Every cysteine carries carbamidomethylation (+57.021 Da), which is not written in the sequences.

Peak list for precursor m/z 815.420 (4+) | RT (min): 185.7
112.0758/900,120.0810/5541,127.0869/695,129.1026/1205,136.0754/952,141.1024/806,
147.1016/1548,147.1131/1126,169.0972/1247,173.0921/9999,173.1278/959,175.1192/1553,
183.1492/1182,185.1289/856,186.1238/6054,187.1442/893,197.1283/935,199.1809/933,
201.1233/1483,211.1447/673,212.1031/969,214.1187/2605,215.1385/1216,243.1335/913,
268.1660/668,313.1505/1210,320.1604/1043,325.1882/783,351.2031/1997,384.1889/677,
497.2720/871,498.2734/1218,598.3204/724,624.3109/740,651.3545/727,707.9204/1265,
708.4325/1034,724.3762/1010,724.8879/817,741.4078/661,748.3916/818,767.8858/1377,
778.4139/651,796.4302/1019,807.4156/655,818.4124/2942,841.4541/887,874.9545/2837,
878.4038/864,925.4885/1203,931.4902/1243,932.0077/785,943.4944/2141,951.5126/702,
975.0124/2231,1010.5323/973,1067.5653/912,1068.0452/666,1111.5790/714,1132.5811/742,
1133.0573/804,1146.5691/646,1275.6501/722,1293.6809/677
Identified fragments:
  186.12 a2
  818.41 y16^2
  874.95 y17^2
  214.12 b2
  975.01 y19^2
  767.89 y15^2
  931.49 y18^2
  215.14 y4-NH3^2
  313.15 PNT internal
  129.10 y1-H2O
  147.11 y1
  724.38 y14^2
  1010.53 y20^2
  497.27 PNTAL internal
  1132.58 y22^2
  624.31 y12^2
  598.32 PNTALT internal
  384.19 PNTA internal
  1068.05 y21^2
  1146.57 y11
Sequences that fit:
#1 NVPNTALTALEN[Deamidated]ASILTSSLTAEDDRGGSVIK | 0.80
#2 NVPN[Deamidated]TALTALENASILTSSLTAEDDRGGSVIK | 0.10
#3 none of these | 0.10
Source protein: Serine/threonine-protein kinase Nek3 (NEK3, P51956) | Residues: 366-397

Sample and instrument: Material from Homo sapiens was analysed. Experimental condition: material: prostate tissue, formalin-fixed paraffin-embedded; method: Super-SILAC spike-in standard, SAX fractionation, Q Exactive; extract: whole cell protein extract, FASP digest. Protease for the digest: trypsin. The spectra were recorded with HCD fragmentation.